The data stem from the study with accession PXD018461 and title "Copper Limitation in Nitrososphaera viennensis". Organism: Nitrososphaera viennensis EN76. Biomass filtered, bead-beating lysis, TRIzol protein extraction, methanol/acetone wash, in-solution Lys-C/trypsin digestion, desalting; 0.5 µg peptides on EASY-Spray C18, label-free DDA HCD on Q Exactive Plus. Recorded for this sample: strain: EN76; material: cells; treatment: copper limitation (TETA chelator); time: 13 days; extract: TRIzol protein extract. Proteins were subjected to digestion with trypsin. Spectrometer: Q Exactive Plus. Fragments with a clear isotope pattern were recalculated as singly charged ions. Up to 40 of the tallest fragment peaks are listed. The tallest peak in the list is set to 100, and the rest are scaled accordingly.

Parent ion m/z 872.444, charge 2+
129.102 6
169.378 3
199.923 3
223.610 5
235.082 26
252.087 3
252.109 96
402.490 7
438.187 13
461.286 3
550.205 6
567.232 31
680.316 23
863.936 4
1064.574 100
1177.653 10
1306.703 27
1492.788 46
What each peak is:
y(4)	461.286
y(9)	1064.574
y(10) +I	1177.653
y(11) +E	1306.703
y(12) +W	1492.788
b(2) +NH	252.109
b(3) +W	438.187
b(4) +E	567.232
b(5) +I	680.316
y(1)-H2O	129.102
b(2)-NH3	235.082
b(4)-NH3	550.205
precursor-NH3^2	863.936
Matches:
#1 NHWEIPYTLESARK (0.90)
Monoisotopic mass: 1742.8740 Da; Share of listed intensity explained: 95%; Source protein: Radical SAM domain protein (NVIE_007540, A0A060HP57); Order not fixed by the main ion series: N1-H2, P6-E10, S11-K14